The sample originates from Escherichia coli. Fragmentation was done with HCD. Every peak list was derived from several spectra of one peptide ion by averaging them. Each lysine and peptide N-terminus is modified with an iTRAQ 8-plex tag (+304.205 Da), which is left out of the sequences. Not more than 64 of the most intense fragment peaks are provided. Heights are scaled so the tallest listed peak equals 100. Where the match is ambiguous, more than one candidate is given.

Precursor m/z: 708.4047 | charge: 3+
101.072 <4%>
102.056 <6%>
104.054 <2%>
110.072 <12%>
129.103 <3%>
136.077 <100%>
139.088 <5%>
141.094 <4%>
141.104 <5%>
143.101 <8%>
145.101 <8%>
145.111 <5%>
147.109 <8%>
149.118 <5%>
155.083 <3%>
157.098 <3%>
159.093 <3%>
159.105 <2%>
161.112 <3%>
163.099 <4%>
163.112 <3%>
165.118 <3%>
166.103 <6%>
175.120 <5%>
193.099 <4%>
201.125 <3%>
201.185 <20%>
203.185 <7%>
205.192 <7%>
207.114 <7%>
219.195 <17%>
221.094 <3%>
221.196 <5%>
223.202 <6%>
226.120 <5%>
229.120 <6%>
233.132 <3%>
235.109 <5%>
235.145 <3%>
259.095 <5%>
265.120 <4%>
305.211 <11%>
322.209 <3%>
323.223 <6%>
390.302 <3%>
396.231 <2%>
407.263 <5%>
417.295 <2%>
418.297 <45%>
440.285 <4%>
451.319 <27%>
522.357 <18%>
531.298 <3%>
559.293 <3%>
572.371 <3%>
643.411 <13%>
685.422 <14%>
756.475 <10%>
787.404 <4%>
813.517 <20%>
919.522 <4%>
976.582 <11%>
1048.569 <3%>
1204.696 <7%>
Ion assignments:
102.056	Imm-E
136.077	Imm-Y
155.083	internal PG
193.099	internal GY-CO
201.125	internal VE-CO
207.114	internal YA-CO
221.094	internal GY
226.120	internal PGA
229.120	internal VE
235.109	internal YA
305.211	whole tag
390.302	a1
396.231	internal PGAIG
418.297	b1
451.319	y1
522.357	y2
559.293	internal PGAIGY
572.371	b3
643.411	b4
685.422	y3
813.517	b6
919.522	y5
976.582	b7
1048.569	y6
1204.696	b9
Rank 1: LPGAIGYVEYAYAK (firm)
Formula: C87[13C]14H155N21[15N]2O26; Calculated mass: 2122.1924 Da; Bonds covered: 10 of 13; From protein: Phosphate-binding protein PstS (pstS, P0AG82); Position in protein: 212-225; Order not shown by the fragments: P2-G3, I5-G6, Y10-A11